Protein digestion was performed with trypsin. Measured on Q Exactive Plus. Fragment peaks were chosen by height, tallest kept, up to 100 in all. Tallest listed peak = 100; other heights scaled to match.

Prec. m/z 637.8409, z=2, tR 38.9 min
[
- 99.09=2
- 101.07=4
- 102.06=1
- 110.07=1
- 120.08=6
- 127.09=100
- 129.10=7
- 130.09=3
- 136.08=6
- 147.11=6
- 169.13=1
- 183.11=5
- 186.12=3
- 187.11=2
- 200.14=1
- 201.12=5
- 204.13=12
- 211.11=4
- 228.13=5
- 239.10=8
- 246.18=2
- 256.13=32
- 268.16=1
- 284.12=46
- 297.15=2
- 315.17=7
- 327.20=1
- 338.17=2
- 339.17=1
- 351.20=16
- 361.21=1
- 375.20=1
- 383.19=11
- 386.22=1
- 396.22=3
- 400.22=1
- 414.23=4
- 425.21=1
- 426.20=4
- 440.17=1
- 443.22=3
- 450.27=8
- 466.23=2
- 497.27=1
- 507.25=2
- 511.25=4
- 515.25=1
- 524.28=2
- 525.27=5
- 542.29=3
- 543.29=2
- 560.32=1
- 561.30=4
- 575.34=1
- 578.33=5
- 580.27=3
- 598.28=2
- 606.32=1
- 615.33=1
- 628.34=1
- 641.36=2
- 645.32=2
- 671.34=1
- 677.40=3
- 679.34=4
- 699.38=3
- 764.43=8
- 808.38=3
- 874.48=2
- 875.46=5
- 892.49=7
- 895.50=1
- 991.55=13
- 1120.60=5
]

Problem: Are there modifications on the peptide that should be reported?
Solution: Yes, this peptide has carbamidomethylation on the N-terminus.

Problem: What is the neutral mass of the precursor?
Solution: 1273.667 Da = 2 × (m/z − 1.00728).

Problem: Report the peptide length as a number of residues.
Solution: 11 residues in total.

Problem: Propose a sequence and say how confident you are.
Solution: [Carbamidomethyl]-PEVQSVQVFGK [85%] or something else [15%]

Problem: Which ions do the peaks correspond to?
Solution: 147.11 (y1 +K), 204.13 (y2 +G), 351.20 (y3 +F), 450.27 (y4 +V), 578.33 (y5 +Q), 677.40 (y6 +V), 764.43 (y7 +S), 892.49 (y8 +Q), 991.55 (y9 +V), 1120.60 (y10 +E), 284.12 (b2 +[Carbamidomethyl]-PE), 383.19 (b3 +V), 511.25 (b4 +Q), 598.28 (b5 +S), 129.10 (y1-H2O), 130.09 (y1-NH3), 186.12 (y2-H2O), 187.11 (y2-NH3), 561.30 (y5-NH3), 874.48 (y8-H2O), 875.46 (y8-NH3), 580.27 (b5-H2O), 679.34 (b6-H2O), 808.38 (b7-NH3), 127.09 (a1), 256.13 (a2), 200.14 (int VQ-CO), 228.13 (int VQ), 297.15 (int VQS-H2O), 315.17 (int VQS), 327.20 (int VQV), 375.20 (int QVF), 414.23 (int VQSV), 443.22 (int QSVQ), 101.07 (immonium Q), 102.06 (immonium E), 120.08 (immonium F)

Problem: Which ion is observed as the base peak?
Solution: The annotation at m/z 127.09 is a1, which stands for the first residue (P), charge 1+, minus CO.

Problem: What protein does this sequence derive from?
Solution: 40S ribosomal protein S16 (PHATRDRAFT_17519, B7FPK3), residues 2 to 12.

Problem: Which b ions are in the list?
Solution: b2, b3, b4 and b5.

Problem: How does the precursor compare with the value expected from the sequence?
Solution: Compared with the calculated m/z (637.8406), the error amounts to +0.5 ppm.